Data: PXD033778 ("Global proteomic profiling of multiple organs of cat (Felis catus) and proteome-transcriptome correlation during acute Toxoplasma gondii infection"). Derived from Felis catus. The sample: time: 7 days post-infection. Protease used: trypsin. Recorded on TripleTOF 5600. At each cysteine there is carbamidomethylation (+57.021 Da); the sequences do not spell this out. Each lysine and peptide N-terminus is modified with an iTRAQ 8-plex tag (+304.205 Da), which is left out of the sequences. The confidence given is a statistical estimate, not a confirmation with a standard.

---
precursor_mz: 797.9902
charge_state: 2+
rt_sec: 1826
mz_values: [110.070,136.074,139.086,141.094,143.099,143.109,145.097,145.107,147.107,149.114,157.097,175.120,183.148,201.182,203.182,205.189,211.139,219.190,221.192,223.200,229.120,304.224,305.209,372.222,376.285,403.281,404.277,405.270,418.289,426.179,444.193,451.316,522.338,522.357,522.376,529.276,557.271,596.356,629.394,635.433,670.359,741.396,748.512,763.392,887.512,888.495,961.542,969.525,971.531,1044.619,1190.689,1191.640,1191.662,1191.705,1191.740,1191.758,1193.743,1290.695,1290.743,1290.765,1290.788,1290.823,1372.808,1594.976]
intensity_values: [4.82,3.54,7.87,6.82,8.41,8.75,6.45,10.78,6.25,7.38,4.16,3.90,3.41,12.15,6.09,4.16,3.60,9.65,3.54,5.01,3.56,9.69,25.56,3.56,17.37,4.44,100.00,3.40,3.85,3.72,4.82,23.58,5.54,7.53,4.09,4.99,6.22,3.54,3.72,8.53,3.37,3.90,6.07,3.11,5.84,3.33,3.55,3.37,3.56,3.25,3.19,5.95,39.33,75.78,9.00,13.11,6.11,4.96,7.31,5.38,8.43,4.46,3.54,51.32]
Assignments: 305.209 [tag ion] | 376.285 [a1] | 404.277 [b1] | 444.193 [int. PGASM] | 451.316 [y1] | 522.357 [y2] | 557.271 [int. PGASML] | 596.356 [y9++] | 629.394 [b4] | 635.433 [y3] | 748.512 [y4] | 1191.705 [y9] | 1594.976 [precursor]
Proposed peptides:
* VPGASMLLAK	99%
PTMs: only the fixed ones
Calculated monoisotopic mass: 1593.9738 Da
Intensity explained: 51%
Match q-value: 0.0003
From protein: methylmalonate-semialdehyde dehydrogenase (CoA acylating) (ALDH6A1, A0ABI8AAA9)
Precursor neutral mass: 1593.966 Da
Order taken from the database: P2-A4, S5-M6